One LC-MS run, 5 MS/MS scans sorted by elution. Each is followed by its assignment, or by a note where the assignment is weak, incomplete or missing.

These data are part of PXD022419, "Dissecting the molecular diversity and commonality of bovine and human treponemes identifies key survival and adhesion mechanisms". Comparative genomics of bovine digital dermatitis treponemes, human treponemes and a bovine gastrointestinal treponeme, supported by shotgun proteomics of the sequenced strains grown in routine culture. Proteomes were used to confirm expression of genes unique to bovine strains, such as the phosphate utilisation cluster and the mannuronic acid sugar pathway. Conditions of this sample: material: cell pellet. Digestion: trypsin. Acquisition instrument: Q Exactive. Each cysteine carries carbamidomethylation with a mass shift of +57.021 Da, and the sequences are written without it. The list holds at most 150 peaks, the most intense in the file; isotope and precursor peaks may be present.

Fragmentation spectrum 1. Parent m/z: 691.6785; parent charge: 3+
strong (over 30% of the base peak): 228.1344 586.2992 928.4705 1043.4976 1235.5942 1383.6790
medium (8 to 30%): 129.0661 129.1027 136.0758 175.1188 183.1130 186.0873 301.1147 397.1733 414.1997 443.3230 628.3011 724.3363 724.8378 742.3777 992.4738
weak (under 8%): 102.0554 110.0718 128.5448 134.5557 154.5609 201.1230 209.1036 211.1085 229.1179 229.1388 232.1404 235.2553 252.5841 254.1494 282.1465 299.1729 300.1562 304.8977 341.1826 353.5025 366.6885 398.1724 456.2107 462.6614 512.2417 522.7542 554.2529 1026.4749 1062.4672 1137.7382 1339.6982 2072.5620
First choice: LNADIVPDKN[Deamidated]GNM[Oxidation]TQNRR
Assignment confidence: 0.85
Competing matches: none of these (prob. 0.15)
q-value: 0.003
Protein: Flagellar filament outer layer protein (flaA, A0A0B7GZY3)
Precursor neutral mass: 2072.014 Da
Order not fixed by the main ion series: L1-N2, I5-V6, P7-D8, G11-R17
Fragment assignments:
175.1188	y1+
211.1085	b2-NH3+
228.1344	b2+
229.1388	b2+ 13C
282.1465	b3-NH3+
299.1729	b3+
300.1562	internal ADI
301.1147	internal NAD
341.1826	internal PDK
397.1733	b4-NH3+
414.1997	b4+
456.2107	internal PDKN[Deamidated]
554.2529	y9++
724.3363	y12++
928.4705	y8-CH4SO+
992.4738	y8+
1043.4976	y9-CH4SO+
1235.5942	y10+
1383.6790	y12-CH4SO+

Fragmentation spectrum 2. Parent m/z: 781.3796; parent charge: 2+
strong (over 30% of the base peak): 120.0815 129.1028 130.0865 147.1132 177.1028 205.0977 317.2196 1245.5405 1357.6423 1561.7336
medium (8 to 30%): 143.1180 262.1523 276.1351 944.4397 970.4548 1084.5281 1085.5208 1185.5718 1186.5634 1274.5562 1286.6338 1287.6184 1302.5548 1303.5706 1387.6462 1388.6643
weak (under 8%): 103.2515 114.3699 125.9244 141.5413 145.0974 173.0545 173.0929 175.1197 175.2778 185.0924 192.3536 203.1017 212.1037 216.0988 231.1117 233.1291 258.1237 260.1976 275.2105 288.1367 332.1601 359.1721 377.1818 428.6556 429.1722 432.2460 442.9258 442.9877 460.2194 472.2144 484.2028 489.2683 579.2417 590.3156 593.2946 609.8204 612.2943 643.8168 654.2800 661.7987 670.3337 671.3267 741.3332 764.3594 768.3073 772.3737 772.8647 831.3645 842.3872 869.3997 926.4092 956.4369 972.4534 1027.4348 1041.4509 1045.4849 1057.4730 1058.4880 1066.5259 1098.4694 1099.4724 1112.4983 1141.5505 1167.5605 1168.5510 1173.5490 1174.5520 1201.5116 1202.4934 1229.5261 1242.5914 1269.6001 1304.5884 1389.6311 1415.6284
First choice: no confident match
Precursor neutral mass: 1560.745 Da

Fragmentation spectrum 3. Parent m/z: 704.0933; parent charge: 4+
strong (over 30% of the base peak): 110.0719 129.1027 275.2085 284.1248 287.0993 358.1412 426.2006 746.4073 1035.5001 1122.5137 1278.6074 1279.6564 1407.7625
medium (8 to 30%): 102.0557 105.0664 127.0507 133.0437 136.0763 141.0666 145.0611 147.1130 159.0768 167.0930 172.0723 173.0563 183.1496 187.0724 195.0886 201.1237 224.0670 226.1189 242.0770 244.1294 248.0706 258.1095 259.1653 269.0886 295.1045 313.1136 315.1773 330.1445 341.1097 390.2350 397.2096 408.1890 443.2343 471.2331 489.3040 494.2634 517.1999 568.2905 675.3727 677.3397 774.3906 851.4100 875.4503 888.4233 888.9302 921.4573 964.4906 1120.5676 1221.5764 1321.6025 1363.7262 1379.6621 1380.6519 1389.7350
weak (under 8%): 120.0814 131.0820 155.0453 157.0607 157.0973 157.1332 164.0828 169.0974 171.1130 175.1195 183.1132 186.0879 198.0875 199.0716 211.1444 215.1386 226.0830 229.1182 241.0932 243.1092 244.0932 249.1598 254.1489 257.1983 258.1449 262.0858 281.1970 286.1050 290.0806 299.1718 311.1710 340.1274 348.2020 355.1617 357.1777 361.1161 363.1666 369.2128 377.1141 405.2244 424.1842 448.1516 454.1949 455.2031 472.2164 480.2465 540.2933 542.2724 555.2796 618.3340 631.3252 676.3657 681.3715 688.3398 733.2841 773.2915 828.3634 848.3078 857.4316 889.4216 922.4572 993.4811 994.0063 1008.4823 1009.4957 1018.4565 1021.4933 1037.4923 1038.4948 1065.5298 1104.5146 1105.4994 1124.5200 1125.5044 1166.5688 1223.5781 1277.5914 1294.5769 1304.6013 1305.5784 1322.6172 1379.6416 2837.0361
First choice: N[Deamidated]GNALYGHPLPADITGVSCEAGEVDKK
Assignment confidence: 0.70
Competing matches: NGN[Deamidated]ALYGHPLPADITGVSCEAGEVDKK (prob. 0.25)
These differ only in where the modification sits.
Protein: Knotted carbamoyltransferase YgeW (ygeW, A0A0B7GWW4)
Precursor neutral mass: 2812.344 Da
Fragment assignments for the first candidate:
102.0557	imm E
110.0719	imm H
129.1027	y1-H2O+
133.0437	imm C(cam)
136.0763	imm Y
145.0611	a2+
147.1130	y1+
155.0453	b2-H2O+
173.0563	b2+
226.1189	internal GVS-H2O
243.1092	internal GNA
244.1294	internal GVS
257.1983	y2-H2O+
258.1095	internal EAG
258.1449	internal TGV
269.0886	b3-H2O+
275.2085	y2+
284.1248	internal PAD
287.0993	b3+
299.1718	internal NAL
340.1274	b4-H2O+
341.1097	b4-NH3+
348.2020	internal HPL
357.1777	internal AGEV
358.1412	b4+
361.1161	internal CEA
377.1141	internal SCE
390.2350	y3+
397.2096	internal LPAD
405.2244	internal GHPL
448.1516	internal SCEA
454.1949	b5-NH3+
455.2031	internal YGHP
471.2331	internal LYGH
489.3040	y4+
494.2634	internal PLPAD
555.2796	internal PADITG
568.2905	b11++
618.3340	y5+
675.3727	y6+
746.4073	y7+
828.3634	b8+
857.4316	y8-H2O+
875.4503	y8+
888.4233	y17++
888.9302	y17++ 13C
993.4811	y19++
1018.4565	y9-NH3+
1021.4933	b10-NH3+
1035.5001	y9+
1038.4948	b10+
1104.5146	y10-H2O+
1105.4994	y10-NH3+
1122.5137	y10+
1221.5764	y11+
1278.6074	y12+
1304.6013	b13-NH3+
1321.6025	b13+
1322.6172	b13+ 13C
1379.6416	y13+

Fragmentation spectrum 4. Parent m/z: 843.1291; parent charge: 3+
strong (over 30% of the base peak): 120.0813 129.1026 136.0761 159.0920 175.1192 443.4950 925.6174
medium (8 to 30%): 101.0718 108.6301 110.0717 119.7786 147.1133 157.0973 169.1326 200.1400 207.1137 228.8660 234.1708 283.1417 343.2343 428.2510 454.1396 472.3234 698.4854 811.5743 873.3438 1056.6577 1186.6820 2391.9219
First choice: EAKVETDTVSPGQQMNLLLALLR as its M+1 isotope
Assignment confidence: 0.90
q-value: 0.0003
Protein: Tetratricopeptide repeat protein (FUT82_15070, A0A0B7GWD4)
Precursor neutral mass: 2526.365 Da (M+1 peak)
Order not fixed by the main ion series: E1-V4, E5-Q14, A20-L22
Fragment assignments:
101.0718	imm Q
175.1192	y1+
283.1417	internal PGQ
428.2510	b4+
472.3234	y4+
698.4854	y6+
811.5743	y7+
925.6174	y8+
1056.6577	y9+

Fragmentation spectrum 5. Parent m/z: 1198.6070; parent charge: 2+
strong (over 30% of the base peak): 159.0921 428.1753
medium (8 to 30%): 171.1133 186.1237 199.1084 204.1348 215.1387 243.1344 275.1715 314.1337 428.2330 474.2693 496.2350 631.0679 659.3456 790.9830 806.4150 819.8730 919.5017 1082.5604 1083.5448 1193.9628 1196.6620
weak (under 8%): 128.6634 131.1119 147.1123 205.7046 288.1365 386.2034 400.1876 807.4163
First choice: LEWPTDNPTFLYLFGQAQAGK
Assignment confidence: 0.90
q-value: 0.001
Precursor neutral mass: 2395.199 Da
Order not fixed by the main ion series: L1-E2, W3-L11, G15-Q16, A17-Q18
Fragment assignments:
147.1123	y1+
159.0921	imm W
171.1133	internal PT-CO
186.1237	y2-H2O+
199.1084	internal PT
204.1348	y2+
215.1387	a2+
243.1344	b2+
275.1715	y3+
314.1337	internal PTD
386.2034	y4-NH3+
428.1753	internal PTDN
474.2693	y5+
659.3456	y7+
806.4150	y8+
807.4163	y8+ 13C
919.5017	y9+
1082.5604	y10+